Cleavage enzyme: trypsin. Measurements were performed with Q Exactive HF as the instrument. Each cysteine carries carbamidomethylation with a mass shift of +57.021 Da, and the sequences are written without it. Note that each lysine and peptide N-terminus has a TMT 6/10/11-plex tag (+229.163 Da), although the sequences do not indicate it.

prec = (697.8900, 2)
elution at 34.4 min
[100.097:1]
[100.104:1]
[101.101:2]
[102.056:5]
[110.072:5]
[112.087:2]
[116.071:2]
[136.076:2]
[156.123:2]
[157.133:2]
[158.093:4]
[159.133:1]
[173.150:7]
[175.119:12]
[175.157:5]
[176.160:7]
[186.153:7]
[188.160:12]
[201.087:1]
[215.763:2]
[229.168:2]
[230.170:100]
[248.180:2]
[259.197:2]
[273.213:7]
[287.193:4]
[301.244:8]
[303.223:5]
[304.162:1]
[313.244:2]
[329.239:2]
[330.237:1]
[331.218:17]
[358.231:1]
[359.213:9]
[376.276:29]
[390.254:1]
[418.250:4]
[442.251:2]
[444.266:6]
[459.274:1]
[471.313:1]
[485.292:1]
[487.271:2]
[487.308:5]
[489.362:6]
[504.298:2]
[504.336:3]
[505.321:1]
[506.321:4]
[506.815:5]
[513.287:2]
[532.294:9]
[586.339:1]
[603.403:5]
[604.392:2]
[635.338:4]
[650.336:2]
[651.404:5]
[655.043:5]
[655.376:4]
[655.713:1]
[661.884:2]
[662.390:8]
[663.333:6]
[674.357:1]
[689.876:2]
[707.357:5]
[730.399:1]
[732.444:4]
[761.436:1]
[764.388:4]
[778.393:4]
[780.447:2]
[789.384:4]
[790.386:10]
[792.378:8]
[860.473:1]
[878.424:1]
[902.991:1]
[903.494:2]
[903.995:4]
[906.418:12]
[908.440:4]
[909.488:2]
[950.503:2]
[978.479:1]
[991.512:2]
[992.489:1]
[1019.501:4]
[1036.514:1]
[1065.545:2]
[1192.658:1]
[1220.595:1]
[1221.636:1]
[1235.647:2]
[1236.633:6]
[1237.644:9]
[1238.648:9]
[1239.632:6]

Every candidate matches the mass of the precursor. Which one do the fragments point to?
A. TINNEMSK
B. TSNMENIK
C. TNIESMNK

B

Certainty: 99%
Matched peaks:
mz,ion
376.276,y1
489.362,y2
603.403,y3
732.444,y4
331.218,b1
418.250,b2
532.294,b3
663.333,b4
792.378,b5
906.418,b6
1019.501,b7
303.223,a1
390.254,a2
504.298,a3
635.338,a4
878.424,a6
991.512,a7
102.056,immonium E
230.170,cleaved tag